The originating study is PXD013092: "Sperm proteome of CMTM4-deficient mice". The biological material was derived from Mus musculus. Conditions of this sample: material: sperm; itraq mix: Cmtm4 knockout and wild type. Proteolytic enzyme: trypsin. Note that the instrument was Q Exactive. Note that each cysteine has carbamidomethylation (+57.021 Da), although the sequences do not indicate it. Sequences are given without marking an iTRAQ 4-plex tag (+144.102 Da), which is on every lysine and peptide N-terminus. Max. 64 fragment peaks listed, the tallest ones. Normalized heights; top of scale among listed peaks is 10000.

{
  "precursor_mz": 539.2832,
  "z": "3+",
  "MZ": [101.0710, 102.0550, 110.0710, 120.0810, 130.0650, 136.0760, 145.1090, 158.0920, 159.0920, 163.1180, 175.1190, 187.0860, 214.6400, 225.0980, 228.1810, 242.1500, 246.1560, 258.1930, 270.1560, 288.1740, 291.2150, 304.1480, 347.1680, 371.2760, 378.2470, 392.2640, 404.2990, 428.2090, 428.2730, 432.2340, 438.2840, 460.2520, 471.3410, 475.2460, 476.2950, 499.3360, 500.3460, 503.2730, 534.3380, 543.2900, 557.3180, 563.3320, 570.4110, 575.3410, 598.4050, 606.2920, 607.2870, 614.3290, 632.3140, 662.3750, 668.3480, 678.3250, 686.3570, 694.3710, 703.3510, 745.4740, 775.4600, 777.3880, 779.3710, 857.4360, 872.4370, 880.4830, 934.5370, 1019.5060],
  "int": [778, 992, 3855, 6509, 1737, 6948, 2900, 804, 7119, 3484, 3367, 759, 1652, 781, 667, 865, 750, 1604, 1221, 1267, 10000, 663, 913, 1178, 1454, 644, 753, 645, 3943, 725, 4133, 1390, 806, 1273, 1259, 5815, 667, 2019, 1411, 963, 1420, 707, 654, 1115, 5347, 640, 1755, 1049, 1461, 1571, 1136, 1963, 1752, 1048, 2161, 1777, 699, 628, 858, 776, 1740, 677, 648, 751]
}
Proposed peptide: SDIM(+15.99)AYLSHFK
Chance of being right: 99%
Calculated monoisotopic mass: 1614.8319 Da | Precursor mass error: -2.6 ppm | Intensity explained: 39% | Cleavages seen: 9 of 10 | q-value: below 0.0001 | Organism: Mus musculus
Fragment annotation: [(291.2150, "y1"), (438.2840, "y2"), (575.3410, "y3"), (288.1740, "y3^2"), (662.3750, "y4"), (775.4600, "y5"), (347.1680, "b2"), (460.2520, "b3"), (607.2870, "b4"), (678.3250, "b5"), (543.2900, "b4-CH4SO"), (614.3290, "b5-CH4SO"), (777.3880, "b6-CH4SO"), (110.0710, "immonium H"), (120.0810, "immonium F"), (136.0760, "immonium Y"), (145.1090, "cleaved tag")]